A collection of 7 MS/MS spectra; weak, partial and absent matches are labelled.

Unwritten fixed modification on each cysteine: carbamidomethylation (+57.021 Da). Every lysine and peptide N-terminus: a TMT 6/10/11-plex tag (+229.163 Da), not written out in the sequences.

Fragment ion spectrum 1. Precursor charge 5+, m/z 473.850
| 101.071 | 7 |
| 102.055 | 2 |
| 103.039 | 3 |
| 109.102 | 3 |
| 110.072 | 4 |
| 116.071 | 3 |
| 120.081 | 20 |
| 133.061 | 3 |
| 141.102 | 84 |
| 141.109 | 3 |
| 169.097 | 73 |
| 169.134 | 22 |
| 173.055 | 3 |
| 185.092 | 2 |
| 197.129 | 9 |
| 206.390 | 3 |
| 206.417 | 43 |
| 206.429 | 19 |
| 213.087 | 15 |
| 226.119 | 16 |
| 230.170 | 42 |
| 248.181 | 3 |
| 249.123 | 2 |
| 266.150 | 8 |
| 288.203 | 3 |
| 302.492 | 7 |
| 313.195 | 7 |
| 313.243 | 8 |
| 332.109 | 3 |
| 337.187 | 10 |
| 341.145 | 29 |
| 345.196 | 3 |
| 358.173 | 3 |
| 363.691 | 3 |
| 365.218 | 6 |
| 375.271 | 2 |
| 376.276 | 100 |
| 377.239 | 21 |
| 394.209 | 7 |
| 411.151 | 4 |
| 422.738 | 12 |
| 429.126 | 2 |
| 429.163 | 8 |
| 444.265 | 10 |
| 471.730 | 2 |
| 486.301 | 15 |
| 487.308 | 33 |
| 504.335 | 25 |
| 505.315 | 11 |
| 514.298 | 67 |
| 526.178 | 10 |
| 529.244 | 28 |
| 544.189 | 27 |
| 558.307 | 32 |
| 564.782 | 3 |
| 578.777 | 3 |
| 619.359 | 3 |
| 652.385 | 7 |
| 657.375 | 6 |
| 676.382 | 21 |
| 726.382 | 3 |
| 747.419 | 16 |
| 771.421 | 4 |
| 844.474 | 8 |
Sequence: FHPDTDDVPVPAPAGDQK with an M+1 precursor [almost certain]
Monoisotopic mass: 2363.2163 Da
Peak assignments:
| 101.071 | 7 | imm(Q)
| 102.055 | 2 | ?
| 103.039 | 3 | ?
| 109.102 | 3 | ?
| 110.072 | 4 | imm(H)
| 116.071 | 3 | ?
| 120.081 | 20 | imm(F)
| 133.061 | 3 | ?
| 141.102 | 84 | int(PA-CO)
| 141.109 | 3 | ?
| 169.097 | 73 | int(PA)
| 169.134 | 22 | int(VP-CO)
| 173.055 | 3 | int(GD)
| 185.092 | 2 | int(PD-CO)
| 197.129 | 9 | int(VP)
| 206.390 | 3 | ?
| 206.417 | 43 | ?
| 206.429 | 19 | ?
| 213.087 | 15 | int(PD)
| 226.119 | 16 | int(PAG)
| 230.170 | 42 | intact tag
| 248.181 | 3 | ?
| 249.123 | 2 | ?
| 266.150 | 8 | int(PAP)
| 288.203 | 3 | ?
| 302.492 | 7 | ?
| 313.195 | 7 | ?
| 313.243 | 8 | ?
| 332.109 | 3 | int(DTD)
| 337.187 | 10 | int(PAPA)
| 341.145 | 29 | int(PAGD)
| 345.196 | 3 | ?
| 358.173 | 3 | ?
| 363.691 | 3 | b4++
| 365.218 | 6 | int(PVPA)
| 375.271 | 2 | ?
| 376.276 | 100 | y1
| 377.239 | 21 | b1
| 394.209 | 7 | int(PAPAG)
| 411.151 | 4 | ?
| 422.738 | 12 | y6++
| 429.126 | 2 | ?
| 429.163 | 8 | int(PDTD)
| 444.265 | 10 | ?
| 471.730 | 2 | b6++
| 486.301 | 15 | a2
| 487.308 | 33 | y2-NH3
| 504.335 | 25 | y2
| 505.315 | 11 | ?
| 514.298 | 67 | b2
| 526.178 | 10 | ?
| 529.244 | 28 | b7++
| 544.189 | 27 | int(PDTDD)
| 558.307 | 32 | ?
| 564.782 | 3 | ?
| 578.777 | 3 | b8++
| 619.359 | 3 | y3
| 652.385 | 7 | ?
| 657.375 | 6 | ?
| 676.382 | 21 | y4
| 726.382 | 3 | b4
| 747.419 | 16 | y5
| 771.421 | 4 | ?
| 844.474 | 8 | y6

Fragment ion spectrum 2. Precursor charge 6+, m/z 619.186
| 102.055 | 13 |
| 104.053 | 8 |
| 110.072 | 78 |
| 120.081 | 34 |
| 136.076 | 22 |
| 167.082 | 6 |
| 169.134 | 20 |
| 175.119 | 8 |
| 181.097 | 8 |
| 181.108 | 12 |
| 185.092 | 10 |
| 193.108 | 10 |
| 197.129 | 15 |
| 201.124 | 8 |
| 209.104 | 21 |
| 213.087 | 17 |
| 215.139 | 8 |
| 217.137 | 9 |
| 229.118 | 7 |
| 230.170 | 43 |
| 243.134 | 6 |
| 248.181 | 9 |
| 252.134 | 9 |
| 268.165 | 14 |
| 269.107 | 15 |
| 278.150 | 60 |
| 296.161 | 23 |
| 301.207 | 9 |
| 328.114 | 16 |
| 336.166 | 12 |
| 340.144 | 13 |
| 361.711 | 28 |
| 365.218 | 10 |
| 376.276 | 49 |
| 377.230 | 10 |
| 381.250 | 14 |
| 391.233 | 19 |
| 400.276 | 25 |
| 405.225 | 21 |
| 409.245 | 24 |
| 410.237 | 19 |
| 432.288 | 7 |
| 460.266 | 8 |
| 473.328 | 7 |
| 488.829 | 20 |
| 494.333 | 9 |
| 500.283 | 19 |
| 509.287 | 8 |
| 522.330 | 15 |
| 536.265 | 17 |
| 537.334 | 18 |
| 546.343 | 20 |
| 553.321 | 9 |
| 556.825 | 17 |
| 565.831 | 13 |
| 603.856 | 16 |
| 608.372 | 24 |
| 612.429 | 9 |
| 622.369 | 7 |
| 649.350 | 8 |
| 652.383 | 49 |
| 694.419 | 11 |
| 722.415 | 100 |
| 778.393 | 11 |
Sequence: AVHANPPTLLLPVAHMLEVGDPDDLAFLRK with an M+2 precursor [almost certain]
Monoisotopic mass: 3707.0639 Da
Peak assignments:
| 102.055 | 13 | imm(E)
| 104.053 | 8 | imm(M)
| 110.072 | 78 | imm(H)
| 120.081 | 34 | imm(F)
| 136.076 | 22 | ?
| 167.082 | 6 | ?
| 169.134 | 20 | int(PV-CO)
| 175.119 | 8 | ?
| 181.097 | 8 | ?
| 181.108 | 12 | int(HA-CO)
| 185.092 | 10 | int(DP-CO)
| 193.108 | 10 | ?
| 197.129 | 15 | int(PV)
| 201.124 | 8 | int(EV-CO)
| 209.104 | 21 | int(HA)
| 213.087 | 17 | int(DP)
| 215.139 | 8 | int(TL)
| 217.137 | 9 | ?
| 229.118 | 7 | int(EV)
| 230.170 | 43 | intact tag
| 243.134 | 6 | int(LE)
| 248.181 | 9 | ?
| 252.134 | 9 | ?
| 268.165 | 14 | int(PVA)
| 269.107 | 15 | int(HM)
| 278.150 | 60 | int(PPT-H2O)
| 296.161 | 23 | int(PPT)
| 301.207 | 9 | b1
| 328.114 | 16 | int(DPD)
| 336.166 | 12 | ?
| 340.144 | 13 | int(AHM)
| 361.711 | 28 | b5++
| 365.218 | 10 | ?
| 376.276 | 49 | y1
| 377.230 | 10 | ?
| 381.250 | 14 | int(LPVA)
| 391.233 | 19 | ?
| 400.276 | 25 | b2
| 405.225 | 21 | int(PVAH)
| 409.245 | 24 | int(PPTL)
| 410.237 | 19 | b6++
| 432.288 | 7 | y5++
| 460.266 | 8 | ?
| 473.328 | 7 | ?
| 488.829 | 20 | y6++
| 494.333 | 9 | ?
| 500.283 | 19 | b8-H2O++
| 509.287 | 8 | b8++
| 522.330 | 15 | int(PPTLL)
| 536.265 | 17 | int(PVAHM)
| 537.334 | 18 | b3
| 546.343 | 20 | y7++
| 553.321 | 9 | ?
| 556.825 | 17 | b9-H2O++
| 565.831 | 13 | b9++
| 603.856 | 16 | y8++
| 608.372 | 24 | b4
| 612.429 | 9 | ?
| 622.369 | 7 | b10++
| 649.350 | 8 | int(PVAHML)
| 652.383 | 49 | y9++
| 694.419 | 11 | a5
| 722.415 | 100 | b5
| 778.393 | 11 | ?

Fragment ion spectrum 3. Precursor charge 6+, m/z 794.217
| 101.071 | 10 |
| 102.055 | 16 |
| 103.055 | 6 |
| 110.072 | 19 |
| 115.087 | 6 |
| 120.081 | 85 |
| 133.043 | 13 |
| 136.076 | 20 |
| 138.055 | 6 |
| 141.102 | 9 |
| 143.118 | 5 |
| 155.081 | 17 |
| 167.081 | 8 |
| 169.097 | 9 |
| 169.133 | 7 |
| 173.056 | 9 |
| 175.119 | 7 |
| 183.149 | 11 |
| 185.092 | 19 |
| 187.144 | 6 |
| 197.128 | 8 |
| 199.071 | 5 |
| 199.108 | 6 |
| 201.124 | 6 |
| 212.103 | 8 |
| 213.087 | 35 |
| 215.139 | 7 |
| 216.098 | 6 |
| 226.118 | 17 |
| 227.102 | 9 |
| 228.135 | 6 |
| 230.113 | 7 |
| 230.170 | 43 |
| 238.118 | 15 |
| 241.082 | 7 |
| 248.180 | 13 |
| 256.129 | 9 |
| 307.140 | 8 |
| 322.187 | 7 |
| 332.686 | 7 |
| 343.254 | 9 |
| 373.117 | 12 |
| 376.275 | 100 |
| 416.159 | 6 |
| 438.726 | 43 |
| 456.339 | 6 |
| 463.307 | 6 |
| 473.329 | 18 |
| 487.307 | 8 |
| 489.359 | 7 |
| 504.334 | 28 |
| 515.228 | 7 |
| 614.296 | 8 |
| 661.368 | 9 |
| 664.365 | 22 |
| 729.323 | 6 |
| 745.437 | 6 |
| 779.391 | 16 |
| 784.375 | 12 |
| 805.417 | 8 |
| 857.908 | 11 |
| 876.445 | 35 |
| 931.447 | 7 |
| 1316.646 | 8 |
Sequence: no peptide assigned

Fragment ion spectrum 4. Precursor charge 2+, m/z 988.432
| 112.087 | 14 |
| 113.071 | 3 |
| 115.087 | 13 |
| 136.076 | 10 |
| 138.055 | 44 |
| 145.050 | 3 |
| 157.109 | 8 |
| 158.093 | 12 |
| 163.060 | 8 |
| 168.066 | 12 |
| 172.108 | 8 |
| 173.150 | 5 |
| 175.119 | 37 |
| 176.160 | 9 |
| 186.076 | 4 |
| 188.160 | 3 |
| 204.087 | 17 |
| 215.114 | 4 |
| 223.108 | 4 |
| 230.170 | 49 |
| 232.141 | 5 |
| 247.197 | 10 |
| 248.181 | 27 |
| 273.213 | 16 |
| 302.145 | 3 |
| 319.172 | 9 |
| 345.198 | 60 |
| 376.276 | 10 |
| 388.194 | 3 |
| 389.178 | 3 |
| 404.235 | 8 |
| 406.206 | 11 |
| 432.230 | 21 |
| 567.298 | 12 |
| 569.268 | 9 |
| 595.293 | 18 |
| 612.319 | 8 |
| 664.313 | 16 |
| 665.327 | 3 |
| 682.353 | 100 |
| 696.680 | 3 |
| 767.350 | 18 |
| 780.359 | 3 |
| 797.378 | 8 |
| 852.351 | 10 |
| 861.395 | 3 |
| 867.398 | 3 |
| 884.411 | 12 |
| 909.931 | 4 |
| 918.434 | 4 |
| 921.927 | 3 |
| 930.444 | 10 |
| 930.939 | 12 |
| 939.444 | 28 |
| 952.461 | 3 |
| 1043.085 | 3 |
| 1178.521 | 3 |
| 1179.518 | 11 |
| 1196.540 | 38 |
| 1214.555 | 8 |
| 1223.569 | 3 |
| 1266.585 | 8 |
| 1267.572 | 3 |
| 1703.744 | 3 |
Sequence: DSYS[+79.9663]SSRSDLYSSGR [highly likely]
Monoisotopic mass: 1974.8523 Da
Peak assignments:
| 112.087 | 14 | imm(R-NH3)
| 113.071 | 3 | ?
| 115.087 | 13 | ?
| 136.076 | 10 | imm(Y)
| 138.055 | 44 | ?
| 145.050 | 3 | ?
| 157.109 | 8 | y1-H2O
| 158.093 | 12 | y1-NH3
| 163.060 | 8 | ?
| 168.066 | 12 | ?
| 172.108 | 8 | ?
| 173.150 | 5 | ?
| 175.119 | 37 | y1
| 176.160 | 9 | ?
| 186.076 | 4 | ?
| 188.160 | 3 | ?
| 204.087 | 17 | ?
| 215.114 | 4 | y2-NH3
| 223.108 | 4 | ?
| 230.170 | 49 | intact tag
| 232.141 | 5 | y2
| 247.197 | 10 | ?
| 248.181 | 27 | ?
| 273.213 | 16 | ?
| 302.145 | 3 | y3-NH3
| 319.172 | 9 | y3
| 345.198 | 60 | b1
| 376.276 | 10 | ?
| 388.194 | 3 | y4-H2O
| 389.178 | 3 | y4-NH3
| 404.235 | 8 | a2
| 406.206 | 11 | y4
| 432.230 | 21 | b2
| 567.298 | 12 | a3
| 569.268 | 9 | y5
| 595.293 | 18 | b3
| 612.319 | 8 | ?
| 664.313 | 16 | b4-H3PO4
| 665.327 | 3 | y6-NH3
| 682.353 | 100 | y6
| 696.680 | 3 | ?
| 767.350 | 18 | y14-H3PO4++
| 780.359 | 3 | y7-NH3
| 797.378 | 8 | y7
| 852.351 | 10 | ?
| 861.395 | 3 | ?
| 867.398 | 3 | ?
| 884.411 | 12 | y8
| 909.931 | 4 | ?
| 918.434 | 4 | ?
| 921.927 | 3 | ?
| 930.444 | 10 | ?
| 930.939 | 12 | ?
| 939.444 | 28 | p-H3PO4++
| 952.461 | 3 | ?
| 1043.085 | 3 | ?
| 1178.521 | 3 | ?
| 1179.518 | 11 | ?
| 1196.540 | 38 | b9-H3PO4
| 1214.555 | 8 | ?
| 1223.569 | 3 | ?
| 1266.585 | 8 | ?
| 1267.572 | 3 | ?
| 1703.744 | 3 | ?

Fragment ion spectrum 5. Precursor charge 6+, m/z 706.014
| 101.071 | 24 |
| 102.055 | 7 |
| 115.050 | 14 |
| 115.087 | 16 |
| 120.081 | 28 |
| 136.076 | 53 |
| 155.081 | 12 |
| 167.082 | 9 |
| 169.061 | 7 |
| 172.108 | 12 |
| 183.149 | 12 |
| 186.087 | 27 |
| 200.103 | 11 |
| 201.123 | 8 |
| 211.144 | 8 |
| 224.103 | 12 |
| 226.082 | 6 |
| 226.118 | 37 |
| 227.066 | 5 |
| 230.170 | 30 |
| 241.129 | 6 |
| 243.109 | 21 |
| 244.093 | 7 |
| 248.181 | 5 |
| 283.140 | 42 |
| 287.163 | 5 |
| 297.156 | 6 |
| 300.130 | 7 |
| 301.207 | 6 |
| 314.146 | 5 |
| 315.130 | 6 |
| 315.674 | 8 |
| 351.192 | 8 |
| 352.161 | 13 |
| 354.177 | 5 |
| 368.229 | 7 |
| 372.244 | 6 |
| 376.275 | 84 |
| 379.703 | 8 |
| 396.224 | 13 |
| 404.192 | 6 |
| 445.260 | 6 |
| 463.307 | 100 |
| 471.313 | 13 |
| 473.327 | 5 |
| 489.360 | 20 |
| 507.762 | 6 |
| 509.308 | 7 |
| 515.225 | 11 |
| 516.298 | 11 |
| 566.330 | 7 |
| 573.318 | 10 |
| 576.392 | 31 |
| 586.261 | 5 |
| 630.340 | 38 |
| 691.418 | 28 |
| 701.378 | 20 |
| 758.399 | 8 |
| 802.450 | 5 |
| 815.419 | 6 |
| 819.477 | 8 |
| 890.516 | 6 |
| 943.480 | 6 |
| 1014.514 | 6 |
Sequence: no confident match

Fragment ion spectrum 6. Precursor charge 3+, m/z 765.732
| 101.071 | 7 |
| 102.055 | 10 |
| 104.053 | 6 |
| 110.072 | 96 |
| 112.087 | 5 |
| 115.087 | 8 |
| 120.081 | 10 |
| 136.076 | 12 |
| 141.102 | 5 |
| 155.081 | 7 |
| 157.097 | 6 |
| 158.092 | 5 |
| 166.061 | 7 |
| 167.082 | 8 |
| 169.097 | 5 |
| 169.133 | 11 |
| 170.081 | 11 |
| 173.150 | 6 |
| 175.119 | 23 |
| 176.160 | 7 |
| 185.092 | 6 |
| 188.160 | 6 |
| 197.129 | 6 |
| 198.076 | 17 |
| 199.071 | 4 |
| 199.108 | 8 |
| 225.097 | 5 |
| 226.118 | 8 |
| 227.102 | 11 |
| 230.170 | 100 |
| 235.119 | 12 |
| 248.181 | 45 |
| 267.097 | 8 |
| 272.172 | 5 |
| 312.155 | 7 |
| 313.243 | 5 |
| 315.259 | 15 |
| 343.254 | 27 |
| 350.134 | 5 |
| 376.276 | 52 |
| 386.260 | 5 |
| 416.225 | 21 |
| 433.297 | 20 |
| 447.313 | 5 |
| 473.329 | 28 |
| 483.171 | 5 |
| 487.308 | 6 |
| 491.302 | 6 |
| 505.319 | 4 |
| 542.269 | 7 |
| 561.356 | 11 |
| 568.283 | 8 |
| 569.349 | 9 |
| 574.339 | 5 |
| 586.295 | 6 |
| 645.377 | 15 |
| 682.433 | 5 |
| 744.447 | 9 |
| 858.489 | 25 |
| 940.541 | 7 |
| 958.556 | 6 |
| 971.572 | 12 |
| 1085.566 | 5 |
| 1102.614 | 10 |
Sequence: GVTSAVNIMHSS[+79.9663]LQQGK [about even]; else GVTSAVNIMHS[+79.9663]SLQQGK [about even]
Peak assignments for the first candidate:
| 101.071 | 7 | imm(Q)
| 102.055 | 10 | ?
| 104.053 | 6 | imm(M)
| 110.072 | 96 | imm(H)
| 112.087 | 5 | ?
| 115.087 | 8 | ?
| 120.081 | 10 | ?
| 136.076 | 12 | ?
| 141.102 | 5 | ?
| 155.081 | 7 | ?
| 157.097 | 6 | ?
| 158.092 | 5 | ?
| 166.061 | 7 | ?
| 167.082 | 8 | ?
| 169.097 | 5 | ?
| 169.133 | 11 | ?
| 170.081 | 11 | ?
| 173.150 | 6 | ?
| 175.119 | 23 | ?
| 176.160 | 7 | ?
| 185.092 | 6 | ?
| 188.160 | 6 | ?
| 197.129 | 6 | ?
| 198.076 | 17 | ?
| 199.071 | 4 | ?
| 199.108 | 8 | ?
| 225.097 | 5 | ?
| 226.118 | 8 | ?
| 227.102 | 11 | ?
| 230.170 | 100 | intact tag
| 235.119 | 12 | ?
| 248.181 | 45 | ?
| 267.097 | 8 | ?
| 272.172 | 5 | ?
| 312.155 | 7 | ?
| 313.243 | 5 | ?
| 315.259 | 15 | ?
| 343.254 | 27 | ?
| 350.134 | 5 | ?
| 376.276 | 52 | y1
| 386.260 | 5 | b2
| 416.225 | 21 | ?
| 433.297 | 20 | y2
| 447.313 | 5 | ?
| 473.329 | 28 | ?
| 483.171 | 5 | ?
| 487.308 | 6 | b3
| 491.302 | 6 | ?
| 505.319 | 4 | ?
| 542.269 | 7 | ?
| 561.356 | 11 | y3
| 568.283 | 8 | ?
| 569.349 | 9 | ?
| 574.339 | 5 | b4
| 586.295 | 6 | ?
| 645.377 | 15 | b5
| 682.433 | 5 | ?
| 744.447 | 9 | b6
| 858.489 | 25 | b7
| 940.541 | 7 | ?
| 958.556 | 6 | y7-H3PO4
| 971.572 | 12 | b8
| 1085.566 | 5 | ?
| 1102.614 | 10 | b9

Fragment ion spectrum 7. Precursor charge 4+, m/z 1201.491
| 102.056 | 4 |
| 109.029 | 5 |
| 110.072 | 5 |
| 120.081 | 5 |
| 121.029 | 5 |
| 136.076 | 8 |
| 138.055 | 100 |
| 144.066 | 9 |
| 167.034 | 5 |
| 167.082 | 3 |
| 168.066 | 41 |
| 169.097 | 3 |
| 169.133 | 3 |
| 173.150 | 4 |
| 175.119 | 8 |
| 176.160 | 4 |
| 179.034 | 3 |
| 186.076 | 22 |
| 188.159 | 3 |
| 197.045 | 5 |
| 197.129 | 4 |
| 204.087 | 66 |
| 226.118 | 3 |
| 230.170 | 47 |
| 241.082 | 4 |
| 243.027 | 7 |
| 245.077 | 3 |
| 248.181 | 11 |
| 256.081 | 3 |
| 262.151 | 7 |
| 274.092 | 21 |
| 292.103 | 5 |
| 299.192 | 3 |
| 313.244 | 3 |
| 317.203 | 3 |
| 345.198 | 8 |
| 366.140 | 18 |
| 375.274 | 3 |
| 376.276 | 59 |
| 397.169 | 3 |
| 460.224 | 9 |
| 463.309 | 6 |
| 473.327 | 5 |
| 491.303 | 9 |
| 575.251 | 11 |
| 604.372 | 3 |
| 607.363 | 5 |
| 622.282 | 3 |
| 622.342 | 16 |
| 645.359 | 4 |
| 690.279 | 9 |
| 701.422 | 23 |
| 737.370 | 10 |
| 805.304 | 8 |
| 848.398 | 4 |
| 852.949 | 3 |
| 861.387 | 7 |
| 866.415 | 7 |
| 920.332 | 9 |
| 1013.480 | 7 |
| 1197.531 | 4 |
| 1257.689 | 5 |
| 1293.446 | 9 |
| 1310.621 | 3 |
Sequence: unassigned

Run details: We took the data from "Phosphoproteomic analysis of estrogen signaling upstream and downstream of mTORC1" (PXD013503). organism=Homo sapiens. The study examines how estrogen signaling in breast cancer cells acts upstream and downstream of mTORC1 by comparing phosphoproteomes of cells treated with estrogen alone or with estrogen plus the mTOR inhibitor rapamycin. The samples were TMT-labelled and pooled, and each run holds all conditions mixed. The mass spectrometer was Q Exactive.